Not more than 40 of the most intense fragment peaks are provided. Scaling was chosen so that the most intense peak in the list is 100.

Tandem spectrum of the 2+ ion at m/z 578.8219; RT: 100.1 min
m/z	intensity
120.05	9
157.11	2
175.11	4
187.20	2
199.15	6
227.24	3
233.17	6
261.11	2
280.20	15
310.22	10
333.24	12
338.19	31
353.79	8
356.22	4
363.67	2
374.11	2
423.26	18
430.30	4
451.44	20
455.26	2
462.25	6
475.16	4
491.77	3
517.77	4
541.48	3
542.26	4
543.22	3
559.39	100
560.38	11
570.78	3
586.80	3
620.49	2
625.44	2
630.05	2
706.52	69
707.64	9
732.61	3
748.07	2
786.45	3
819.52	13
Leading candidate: (pyro)-QLIIFPEGTR (near certain, 99%)
Mods: cyclisation to pyroglutamate on the N-terminus; Bonds covered: 6 of 9; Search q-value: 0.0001; Precursor neutral mass: 1155.629 Da
Fragment assignments:
175.11 → y1
333.24 → y3
462.25 → y4
559.39 → y5
280.20 → y5++
706.52 → y6
353.79 → y6++
819.52 → y7
338.19 → b3
451.44 → b4
157.11 → y1-H2O
542.26 → y5-NH3
310.22 → a3
423.26 → a4
120.05 → F immonium
560.38 → y5 M+1
707.64 → y6 M+1

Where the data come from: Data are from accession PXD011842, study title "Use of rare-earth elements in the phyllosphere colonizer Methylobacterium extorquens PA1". Sampled organism(s): Methylorubrum extorquens PA1. Experimental condition: strain: PA1; material: bacterial cells. For digestion, trypsin was used. The fragmentation method was HCD, and the measurements were made on Orbitrap Fusion. Fragment tolerance: 0.5 m/z.